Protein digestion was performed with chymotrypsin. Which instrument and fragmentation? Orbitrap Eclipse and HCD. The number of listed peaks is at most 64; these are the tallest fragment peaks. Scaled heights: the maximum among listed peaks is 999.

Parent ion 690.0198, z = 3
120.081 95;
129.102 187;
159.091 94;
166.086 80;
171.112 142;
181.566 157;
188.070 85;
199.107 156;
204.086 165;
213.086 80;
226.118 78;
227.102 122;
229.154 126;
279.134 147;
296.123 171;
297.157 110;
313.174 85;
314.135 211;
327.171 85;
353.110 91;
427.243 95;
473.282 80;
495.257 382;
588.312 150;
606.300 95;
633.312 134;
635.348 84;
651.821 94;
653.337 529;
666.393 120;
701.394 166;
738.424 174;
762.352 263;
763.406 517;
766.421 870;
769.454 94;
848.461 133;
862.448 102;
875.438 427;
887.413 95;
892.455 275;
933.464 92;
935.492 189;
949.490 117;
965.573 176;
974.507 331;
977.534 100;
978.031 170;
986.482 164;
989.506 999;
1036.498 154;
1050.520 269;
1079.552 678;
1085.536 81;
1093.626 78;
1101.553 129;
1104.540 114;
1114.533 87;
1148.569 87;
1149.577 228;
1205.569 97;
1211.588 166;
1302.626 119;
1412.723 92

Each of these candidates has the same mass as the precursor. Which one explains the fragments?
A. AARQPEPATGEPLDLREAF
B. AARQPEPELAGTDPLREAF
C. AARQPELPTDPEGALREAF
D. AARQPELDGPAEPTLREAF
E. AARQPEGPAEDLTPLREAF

Candidate C.

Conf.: 0.99
Fragment assignments:
m/z 166.086: y1
m/z 635.348: y5
m/z 763.406: y7
m/z 892.455: y8
m/z 989.506: y9
m/z 495.257: y9++
m/z 1104.540: y10
m/z 1205.569: y11
m/z 1302.626: y12
m/z 651.821: y12++
m/z 427.243: b4
m/z 653.337: b6
m/z 327.171: b6++
m/z 766.421: b7
m/z 1079.552: b10
m/z 875.438: y8-NH3
m/z 738.424: a7
m/z 171.112: internal PT-CO
m/z 199.107: internal PT
m/z 213.086: internal DP
m/z 226.118: internal QP
m/z 227.102: internal PE
m/z 296.123: internal PTD-H2O
m/z 314.135: internal PTD
m/z 120.081: Imm-F